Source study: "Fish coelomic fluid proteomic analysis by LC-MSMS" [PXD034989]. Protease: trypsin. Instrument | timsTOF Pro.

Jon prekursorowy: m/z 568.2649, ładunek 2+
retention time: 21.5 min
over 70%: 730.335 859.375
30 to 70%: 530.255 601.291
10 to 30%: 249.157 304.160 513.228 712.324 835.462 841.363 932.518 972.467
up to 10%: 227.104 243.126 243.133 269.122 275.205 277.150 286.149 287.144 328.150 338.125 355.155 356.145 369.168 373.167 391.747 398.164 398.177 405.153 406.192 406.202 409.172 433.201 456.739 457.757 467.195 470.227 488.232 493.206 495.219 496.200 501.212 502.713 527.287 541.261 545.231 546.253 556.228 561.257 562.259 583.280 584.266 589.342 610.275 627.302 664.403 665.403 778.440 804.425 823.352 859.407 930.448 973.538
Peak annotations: [(304.160, "y(2) +ER"), (433.201, "y(3) +E"), (530.255, "y(4) +P"), (601.291, "y(5) +A"), (730.335, "y(6) +E"), (859.375, "y(7) +E"), (972.467, "y(8) +L"), (277.150, "b(2) +YL"), (406.192, "b(3) +E"), (286.149, "y(2)-18"), (513.228, "y(4)-17"), (583.280, "y(5)-18"), (584.266, "y(5)-17"), (712.324, "y(6)-18"), (841.363, "y(7)-18"), (249.157, "a(2)"), (227.104, "int(PE)"), (243.133, "int(LE)"), (356.145, "int(PEE)")]
Best match: YLEEAPEER (99%)
Modifications: none; Calculated mass: 1134.5193 Da; Cleavages seen: 7 of 8; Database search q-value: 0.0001; Observed mass: 1134.515 Da; Order not shown by the fragments: E8-R9
Likely interfering peptide: DSPGNEFLKK, charge 2, m/z 567.79; its peaks: y(2) 275.205, y(5) 664.403, y(6) 778.440, y(7) 835.462, y(8) 932.518